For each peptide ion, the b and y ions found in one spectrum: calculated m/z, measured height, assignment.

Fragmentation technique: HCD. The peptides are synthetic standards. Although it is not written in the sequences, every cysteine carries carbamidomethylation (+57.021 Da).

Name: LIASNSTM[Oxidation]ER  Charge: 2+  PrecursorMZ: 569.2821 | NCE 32
175.119 6 y1
227.175 48 b2
298.213 7 b3
304.162 2 y2
377.163 3 y6^2+
385.245 1 b4
420.679 1 y7^2+
451.197 2 y3
456.198 3 y8^2+
512.740 2 y9^2+
552.245 8 y4
639.277 20 y5
753.320 21 y6
840.352 30 y7
911.389 100 y8
1024.473 4 y9

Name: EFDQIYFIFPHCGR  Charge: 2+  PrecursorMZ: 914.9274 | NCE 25
175.119 1 y1
232.140 3 y2
277.118 2 b2
392.171 9 y3
520.204 27 b4
529.230 3 y4
598.787 3 y9^2+
626.283 100 y5
633.288 30 b5
719.358 12 y11^2+
773.351 82 y6
776.872 9 y12^2+
796.351 15 b6
886.435 38 y7
943.420 19 b7
1033.504 53 y8
1056.504 22 b8
1196.567 81 y9
1203.572 11 b9
1309.651 11 y10
1597.714 2 b12

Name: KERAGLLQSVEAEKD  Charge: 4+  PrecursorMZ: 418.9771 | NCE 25
134.045 13 y1
231.613 3 y4^2+
258.145 3 b2
262.140 21 y2
299.515 4 b8^3+
328.198 14 b6^2+
328.526 6 b9^3+
384.740 19 b7^2+
391.182 8 y3
448.769 34 b8^2+
462.219 28 y4
492.285 100 b9^2+
541.819 19 b10^2+
591.262 83 y5
606.341 4 b11^2+
690.330 6 y6
768.473 2 b7
777.362 4 y7

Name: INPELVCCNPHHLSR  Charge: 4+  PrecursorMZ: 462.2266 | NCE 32
175.119 11 y1
228.134 31 b2
256.651 6 y4^2+
262.151 20 y2
325.180 23 y5^2+
325.187 23 b3
373.706 33 y6^2+
375.235 22 y3
394.175 8 y9^3+
427.198 2 y10^3+
430.728 6 y7^2+
454.230 23 b4
510.743 32 y8^2+
512.294 56 y4
540.257 21 y13^3+
567.314 14 b5
590.759 100 y9^2+
640.293 45 y10^2+
649.353 18 y5
696.835 28 y11^2+
746.406 62 y6
761.356 13 y12^2+
860.449 17 y7
1020.479 10 y8
1180.510 9 y9